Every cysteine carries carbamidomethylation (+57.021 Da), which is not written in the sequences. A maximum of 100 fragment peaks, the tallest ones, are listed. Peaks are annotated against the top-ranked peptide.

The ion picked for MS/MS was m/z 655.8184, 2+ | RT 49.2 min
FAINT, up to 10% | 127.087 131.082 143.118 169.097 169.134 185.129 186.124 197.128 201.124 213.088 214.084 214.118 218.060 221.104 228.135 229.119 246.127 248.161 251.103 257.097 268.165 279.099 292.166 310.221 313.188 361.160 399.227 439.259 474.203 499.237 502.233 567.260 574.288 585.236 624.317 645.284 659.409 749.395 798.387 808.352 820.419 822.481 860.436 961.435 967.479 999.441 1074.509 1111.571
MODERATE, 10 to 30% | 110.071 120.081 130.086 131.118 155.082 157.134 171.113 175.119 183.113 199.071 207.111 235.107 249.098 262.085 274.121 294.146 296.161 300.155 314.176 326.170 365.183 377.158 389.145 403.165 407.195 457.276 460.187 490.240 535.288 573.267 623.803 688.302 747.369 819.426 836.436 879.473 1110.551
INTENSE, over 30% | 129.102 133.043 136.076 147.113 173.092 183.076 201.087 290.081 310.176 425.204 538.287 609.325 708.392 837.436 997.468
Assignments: 147.113 y1; 310.176 y2; 425.204 y3; 538.287 y4; 609.325 y5; 708.392 y6; 837.436 y7; 997.468 y8; 499.237 y8^2; 1110.551 y9; 201.087 b2; 474.203 b4; 129.102 y1-H2O; 130.086 y1-NH3; 292.166 y2-H2O; 407.195 y3-H2O; 819.426 y7-H2O; 183.076 b2-H2O; 296.161 b3-H2O; 585.236 b5-H2O; 173.092 a2; 143.118 int. VA-CO; 157.134 int. AL-CO; 171.113 int. VA; 185.129 int. AL; 201.124 int. EV-CO; 229.119 int. EV; 246.127 int. LC-CO; 251.103 int. DY-CO; 262.085 int. CE-CO; 274.121 int. LC; 279.099 int. DY; 290.081 int. CE; 300.155 int. EVA; 399.227 int. VALD; 403.165 int. LCE; 460.187 int. CEVA; 502.233 int. LCEV; 133.043 Imm-C(cam); 136.076 Imm-Y
Sequence: EALCEVALDYK - very strong
Elemental formula: C57H91N13O20S | Calculated monoisotopic mass: 1309.6224 Da | Precursor mass error: -0.1 ppm | Cleavages seen: 9 of 10 | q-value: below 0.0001 | Species: Oryctolagus cuniculus

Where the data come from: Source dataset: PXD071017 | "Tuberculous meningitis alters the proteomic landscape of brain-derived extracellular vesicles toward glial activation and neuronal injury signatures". The sample analysed here came from Oryctolagus cuniculus. Conditions of this sample: material: brain-derived extracellular vesicles. The digesting enzyme was trypsin. Which instrument? Orbitrap Exploris 240.